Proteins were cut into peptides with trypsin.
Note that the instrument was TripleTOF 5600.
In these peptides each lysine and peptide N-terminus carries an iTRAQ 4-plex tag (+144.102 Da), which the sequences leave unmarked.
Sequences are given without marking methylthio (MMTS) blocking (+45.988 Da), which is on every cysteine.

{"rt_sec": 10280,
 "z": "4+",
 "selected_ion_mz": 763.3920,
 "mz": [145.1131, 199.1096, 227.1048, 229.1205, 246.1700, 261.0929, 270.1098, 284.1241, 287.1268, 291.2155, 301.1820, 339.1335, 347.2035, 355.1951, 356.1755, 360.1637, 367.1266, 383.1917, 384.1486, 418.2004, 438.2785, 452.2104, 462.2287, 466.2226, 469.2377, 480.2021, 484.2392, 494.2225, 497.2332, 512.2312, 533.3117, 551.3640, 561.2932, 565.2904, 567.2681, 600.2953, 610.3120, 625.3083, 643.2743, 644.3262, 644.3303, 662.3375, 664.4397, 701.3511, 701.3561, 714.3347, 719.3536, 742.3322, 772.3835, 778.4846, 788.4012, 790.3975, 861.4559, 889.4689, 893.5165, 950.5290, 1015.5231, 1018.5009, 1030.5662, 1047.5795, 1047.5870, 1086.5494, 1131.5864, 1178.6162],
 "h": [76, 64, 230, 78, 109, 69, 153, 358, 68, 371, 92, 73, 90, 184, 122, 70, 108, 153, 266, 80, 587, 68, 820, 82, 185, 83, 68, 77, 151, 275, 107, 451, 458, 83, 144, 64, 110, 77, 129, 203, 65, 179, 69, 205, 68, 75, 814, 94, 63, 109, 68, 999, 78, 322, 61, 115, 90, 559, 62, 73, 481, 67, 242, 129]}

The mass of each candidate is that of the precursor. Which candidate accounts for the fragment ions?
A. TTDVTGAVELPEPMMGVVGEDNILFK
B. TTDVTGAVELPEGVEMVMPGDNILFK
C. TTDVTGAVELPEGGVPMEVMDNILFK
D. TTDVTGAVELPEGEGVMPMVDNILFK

Choice B, TTDVTGAVELPEGVEMVMPGDNILFK. The b and y ions that match come to 14 for A, 17 for B, 14 for C and 14 for D.

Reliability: near certain
Explained peaks:
| m/z | ion |
|---|---|
| 291.22 | y1 |
| 347.20 | b2 |
| 384.15 | int PGDN |
| 438.28 | y2 |
| 462.23 | b3 |
| 497.23 | int PGDNI |
| 512.23 | int PEGVE |
| 551.36 | y3 |
| 561.29 | b4 |
| 610.31 | int PGDNIL |
| 644.33 | b5-H2O |
| 662.34 | b5 |
| 664.44 | y4 |
| 701.36 | b6-H2O |
| 719.35 | b6 |
| 772.38 | b7-H2O |
| 778.48 | y5 |
| 790.40 | b7 |
| 889.47 | b8 |
| 893.52 | y6 |
| 950.53 | y7 |
| 1018.50 | b9 |
| 1030.57 | y8-NH3 |
| 1047.59 | y8 |
| 1131.59 | b10 |
| 1178.62 | y9 |